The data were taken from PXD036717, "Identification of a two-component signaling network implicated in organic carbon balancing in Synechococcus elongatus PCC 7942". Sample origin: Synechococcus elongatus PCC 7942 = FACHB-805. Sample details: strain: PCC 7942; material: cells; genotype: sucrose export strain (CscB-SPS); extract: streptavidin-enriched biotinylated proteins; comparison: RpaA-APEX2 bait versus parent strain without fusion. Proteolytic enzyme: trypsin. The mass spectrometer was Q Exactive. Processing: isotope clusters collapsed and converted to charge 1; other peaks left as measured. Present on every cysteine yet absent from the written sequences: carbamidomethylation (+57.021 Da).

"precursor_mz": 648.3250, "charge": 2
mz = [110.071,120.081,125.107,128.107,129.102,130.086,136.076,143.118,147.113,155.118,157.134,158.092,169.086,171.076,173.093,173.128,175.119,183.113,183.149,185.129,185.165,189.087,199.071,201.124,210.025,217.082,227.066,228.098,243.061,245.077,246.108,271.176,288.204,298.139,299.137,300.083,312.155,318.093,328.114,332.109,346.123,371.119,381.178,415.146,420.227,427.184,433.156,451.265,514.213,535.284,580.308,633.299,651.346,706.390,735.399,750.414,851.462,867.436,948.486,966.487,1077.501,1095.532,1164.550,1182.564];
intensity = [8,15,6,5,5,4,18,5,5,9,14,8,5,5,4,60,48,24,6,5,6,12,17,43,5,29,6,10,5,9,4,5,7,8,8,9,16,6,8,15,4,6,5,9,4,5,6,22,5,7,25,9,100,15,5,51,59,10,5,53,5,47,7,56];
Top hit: LSEDTVAEYLR (0.99)
Modified residues: none | Calculated monoisotopic mass: 1294.6405 Da | Precursor mass error: -3.9 ppm | Intensity explained: 76% | Protein match: Aconitate hydratase B (Synpcc7942_0903, Q31PT6) | Position in protein: 601-611 | Taxon: Synechococcus elongatus | Neutral mass: 1294.635 Da
Peak annotations:
651.346  y5
173.128  a2
851.462  y7
1182.564  y10
966.487  y8
750.414  y6
175.119  y1
1095.532  y9
201.124  b2
217.082  int(SE)
580.308  y4
183.113  b2-H2O
451.265  y3
136.076  Imm-Y
199.071  int(SE-H2O)
312.155  b3-H2O
332.109  int(SED)
189.087  int(SE-CO)
245.077  int(ED)
328.114  int(EDT-H2O)
158.092  y1-NH3
1164.550  y10-H2O
288.204  y2
227.066  int(ED-H2O)
433.156  int(SEDT)
271.176  y2-NH3
427.184  b4-H2O
948.486  y8-H2O
346.123  int(EDT)